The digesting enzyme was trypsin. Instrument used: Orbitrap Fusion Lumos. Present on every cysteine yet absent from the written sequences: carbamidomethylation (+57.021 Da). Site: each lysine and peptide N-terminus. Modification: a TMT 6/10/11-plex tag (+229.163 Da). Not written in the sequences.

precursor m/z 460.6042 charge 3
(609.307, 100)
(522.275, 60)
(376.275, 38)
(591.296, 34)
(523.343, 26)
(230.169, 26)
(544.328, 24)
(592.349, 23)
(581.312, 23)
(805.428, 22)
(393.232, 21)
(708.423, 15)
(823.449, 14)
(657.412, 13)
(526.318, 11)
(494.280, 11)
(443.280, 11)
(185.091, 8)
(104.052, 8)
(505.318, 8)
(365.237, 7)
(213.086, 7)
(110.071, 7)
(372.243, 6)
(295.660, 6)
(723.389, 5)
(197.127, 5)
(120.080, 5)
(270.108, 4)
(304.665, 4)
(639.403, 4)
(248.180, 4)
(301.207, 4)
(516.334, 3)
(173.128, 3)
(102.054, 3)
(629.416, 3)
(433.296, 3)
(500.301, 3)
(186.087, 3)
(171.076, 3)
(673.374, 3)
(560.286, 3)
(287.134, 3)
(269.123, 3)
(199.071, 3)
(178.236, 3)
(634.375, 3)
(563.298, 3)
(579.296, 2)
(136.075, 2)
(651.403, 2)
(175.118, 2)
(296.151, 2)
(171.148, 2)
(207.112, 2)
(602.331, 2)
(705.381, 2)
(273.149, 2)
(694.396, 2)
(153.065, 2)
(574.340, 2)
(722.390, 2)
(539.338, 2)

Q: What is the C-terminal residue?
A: Residue: lysine (K).

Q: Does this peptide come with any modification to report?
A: Modifications to report: none.

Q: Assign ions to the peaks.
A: 376.275 (y1 +K), 505.318 (y2 +E), 592.349 (y3 +S), 723.389 (y4 +M), 301.207 (b1 +A), 372.243 (b2 +A), 443.280 (b3 +A), 544.328 (b4 +T), 657.412 (b5 +L), 574.340 (y3-18), 705.381 (y4-18), 526.318 (b4-18), 639.403 (b5-18), 516.334 (a4), 629.416 (a5), 102.054 (imm. E), 104.052 (imm. M), 230.169 (cleaved tag)

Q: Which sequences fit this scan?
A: AAATLMSEK (0.99)

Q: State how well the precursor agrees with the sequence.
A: That is an error of +0.9 ppm, since the calculated m/z is 460.6038.

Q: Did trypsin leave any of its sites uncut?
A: The peptide contains none.

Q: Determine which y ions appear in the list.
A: y1, y2, y3 and y4.